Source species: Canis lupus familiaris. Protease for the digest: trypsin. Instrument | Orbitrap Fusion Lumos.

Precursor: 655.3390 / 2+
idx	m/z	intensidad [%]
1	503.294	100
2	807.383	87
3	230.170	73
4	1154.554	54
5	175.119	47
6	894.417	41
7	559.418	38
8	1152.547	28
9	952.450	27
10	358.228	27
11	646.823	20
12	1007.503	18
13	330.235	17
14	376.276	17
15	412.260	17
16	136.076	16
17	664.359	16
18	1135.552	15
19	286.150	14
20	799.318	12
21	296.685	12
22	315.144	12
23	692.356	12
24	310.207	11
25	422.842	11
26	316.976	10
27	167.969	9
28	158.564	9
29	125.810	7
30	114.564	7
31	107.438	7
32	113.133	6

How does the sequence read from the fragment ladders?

The precursor, m/z 655.3390 with charge state 2+, has neutral mass 1308.663 Da.

The y series goes from the C-terminus, and its starting value is water plus a proton (19.018):
y1 175.119: +156.101 = R
y(n) 503.294: +328.175 = a stretch of undetermined residues
y(n) 952.450: +449.156 = a stretch of undetermined residues
Delta mass, final y ion to intact peptide (MH+): 357.22 = Q with the terminal +229.16

b ions in order from the N-terminus, measured from a proton (1.007):
b1 358.228: +357.221 = Q with the terminal +229.16
b(n) 692.356: +334.128 = a stretch of undetermined residues
b(n) 807.383: +115.027 = D
b(n) 894.417: +87.034 = S
b(n) 1007.503: +113.086 = L/I
b(n) 1135.552: +128.049 = Q
Step from the final b ion to the whole peptide (MH+ - H2O): 156.11 = R

These steps get as far as [TMT6plex]-Q<334.128>DSLQR, leaving the gaps open. L stands for leucine or isoleucine, which have the same mass.

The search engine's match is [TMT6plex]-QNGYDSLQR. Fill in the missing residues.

334.128: NGY, 334.128 by calculation
Whole peptide: calculated 1308.663 Da, measured 1308.663.

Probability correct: 99%
Fragment annotation: y(1) 175.119 | y(4) 503.294 | y(8) 952.450 | b(1) 358.228 | b(4) 692.356 | b(5) 807.383 | b(6) 894.417 | b(7) 1007.503 | b(8) 1135.552 | y(2)-NH3 286.150 | a(1) 330.235 | a(4) 664.359 | precursor-NH3²⁺ 646.823 | immonium Y 136.076 | tag ion 230.170